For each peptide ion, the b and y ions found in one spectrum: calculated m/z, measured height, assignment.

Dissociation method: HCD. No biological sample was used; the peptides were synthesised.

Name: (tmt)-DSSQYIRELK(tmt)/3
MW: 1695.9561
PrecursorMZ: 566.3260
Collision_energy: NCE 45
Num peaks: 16
345.1971 53 b1
376.2757 82 y1
387.7554 5 y4^2
432.2292 23 b2
444.2974 6 y5^2
489.3598 51 y2
519.2612 44 b3
525.8291 7 y6^2
540.2878 14 b7^2
604.8091 7 b8^2
618.4024 42 y3
647.3198 100 b4
661.3511 5 b9^2
676.8904 33 y9^2
810.3831 41 b5
923.4672 7 b6

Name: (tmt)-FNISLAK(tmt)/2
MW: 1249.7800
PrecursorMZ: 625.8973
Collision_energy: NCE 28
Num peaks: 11
376.2757 60 y1
377.2386 81 b1
447.3128 47 y2
491.2816 51 b2
560.3969 28 y3
604.3656 58 b3
647.4290 100 y4
691.3976 27 b4
760.5130 21 y5
804.4817 21 b5
874.5559 35 y6

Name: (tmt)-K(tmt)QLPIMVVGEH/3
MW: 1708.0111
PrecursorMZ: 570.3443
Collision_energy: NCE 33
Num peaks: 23
156.0768 100 y1
285.1194 5 y2
294.2177 4 b1^2
342.1408 16 y3
358.2470 15 b2^2
414.7890 32 b3^2
441.2092 7 y4
463.3154 7 b4^2
519.8574 43 b5^2
540.2776 2 y5
585.3777 90 b6^2
587.4281 2 b1
634.9119 66 b7^2
671.3181 2 y6
684.4461 16 b8^2
712.9568 24 b9^2
715.4867 3 b2
777.4781 19 b10^2
828.5707 5 b3
881.4550 3 y8
1038.7075 2 b5
1169.7480 3 b6
1268.8165 1 b7

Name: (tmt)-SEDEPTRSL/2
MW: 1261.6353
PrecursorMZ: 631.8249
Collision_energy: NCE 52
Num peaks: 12
132.1019 7 y1
219.1339 8 y2
317.2022 15 b1
375.2350 7 y3
446.2448 22 b2
476.2827 2 y4
561.2718 100 b3
573.3355 20 y5
690.3144 28 b4
702.3781 8 y6
787.3671 1 b5
888.4148 2 b6

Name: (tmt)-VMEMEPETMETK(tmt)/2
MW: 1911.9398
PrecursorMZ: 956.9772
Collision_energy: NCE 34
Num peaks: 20
329.2386 75 b1
376.2757 53 y1
460.2791 41 b2
477.3234 55 y2
589.3217 76 b3
606.3660 25 y3
720.3622 44 b4
737.4065 18 y4
838.4542 23 y5
849.4048 100 b5
967.4968 6 y6
1064.5496 83 y7
1075.5001 14 b7
1176.5479 7 b8
1193.5922 15 y8
1324.6326 13 y9
1436.6309 6 b10
1453.6752 8 y10
1537.6786 3 b11
1584.7157 10 y11